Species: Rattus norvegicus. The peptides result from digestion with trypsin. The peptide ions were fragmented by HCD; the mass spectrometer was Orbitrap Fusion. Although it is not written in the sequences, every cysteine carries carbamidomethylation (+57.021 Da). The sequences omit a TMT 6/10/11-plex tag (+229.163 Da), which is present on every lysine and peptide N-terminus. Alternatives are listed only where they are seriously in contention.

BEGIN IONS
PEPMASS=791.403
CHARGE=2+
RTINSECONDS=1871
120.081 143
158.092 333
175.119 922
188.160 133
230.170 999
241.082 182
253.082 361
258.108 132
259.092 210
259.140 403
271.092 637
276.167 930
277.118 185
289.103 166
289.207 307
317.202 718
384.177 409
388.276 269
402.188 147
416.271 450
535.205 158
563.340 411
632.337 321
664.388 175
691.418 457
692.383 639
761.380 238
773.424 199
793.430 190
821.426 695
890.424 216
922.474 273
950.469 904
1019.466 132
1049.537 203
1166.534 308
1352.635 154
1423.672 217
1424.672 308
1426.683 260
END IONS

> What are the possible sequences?
1. SVFEEEVQETR [0.99]

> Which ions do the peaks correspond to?
immonium F at 120.081, y1-NH3 at 158.092, y1 at 175.119, cleaved tag at 230.170, internal-EE-H2O at 241.082, internal-QE at 258.108, internal-EE at 259.092, y2-NH3 at 259.140, y2 at 276.167, internal-FE at 277.118, a1 at 289.207, b1 at 317.202, a2 at 388.276, b2 at 416.271, internal-FEEE at 535.205, b3 at 563.340, y5 at 632.337, a4 at 664.388, b4 at 692.383, y6 at 761.380, a5 at 793.430, b5 at 821.426, y7 at 890.424, a6 at 922.474, b6 at 950.469, y8 at 1019.466, b7 at 1049.537, y9 at 1166.534

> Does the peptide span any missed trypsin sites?
There are none.

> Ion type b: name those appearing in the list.
b1, b2, b3, b4, b5, b6 and b7.